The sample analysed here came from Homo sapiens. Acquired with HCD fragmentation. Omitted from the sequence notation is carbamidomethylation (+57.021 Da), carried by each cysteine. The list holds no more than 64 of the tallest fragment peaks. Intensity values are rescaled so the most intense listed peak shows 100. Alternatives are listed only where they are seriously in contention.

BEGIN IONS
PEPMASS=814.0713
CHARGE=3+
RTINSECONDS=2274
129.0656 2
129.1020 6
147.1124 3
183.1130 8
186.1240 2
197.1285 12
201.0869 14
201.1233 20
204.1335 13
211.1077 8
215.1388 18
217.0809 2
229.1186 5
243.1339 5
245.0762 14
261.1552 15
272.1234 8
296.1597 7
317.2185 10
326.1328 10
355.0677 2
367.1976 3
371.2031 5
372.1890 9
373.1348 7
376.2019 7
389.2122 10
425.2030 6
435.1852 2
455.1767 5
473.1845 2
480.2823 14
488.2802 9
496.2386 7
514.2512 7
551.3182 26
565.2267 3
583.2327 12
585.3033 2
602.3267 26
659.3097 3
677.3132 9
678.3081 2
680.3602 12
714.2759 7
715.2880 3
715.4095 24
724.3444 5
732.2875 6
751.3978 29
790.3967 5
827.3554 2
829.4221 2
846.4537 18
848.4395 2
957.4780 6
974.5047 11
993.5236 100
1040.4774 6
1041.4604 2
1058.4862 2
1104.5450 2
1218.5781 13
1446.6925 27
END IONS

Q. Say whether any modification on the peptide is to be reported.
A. The answer is no.

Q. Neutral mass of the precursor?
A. (m/z − 1.00728) × 3 = 2439.192 Da.

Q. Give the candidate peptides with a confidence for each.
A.
* FRGRMSMKEVDEQMLNVQNK: 90%

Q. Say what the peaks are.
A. y1-18 = 129.10 | y1 = 147.11 | y2 = 261.16 | y3-18 = 371.20 | y3-17 = 372.19 | internal-DEQ = 373.13 | y3 = 389.21 | b7-17^2+ = 425.20 | internal-EVDE = 473.18 | y4 = 488.28 | y5-17 = 585.30 | y5 = 602.33 | y6 = 715.41 | y7-17 = 829.42 | y7 = 846.45 | y8-17 = 957.48 | y8 = 974.50 | y10 = 1218.58 | y12 = 1446.69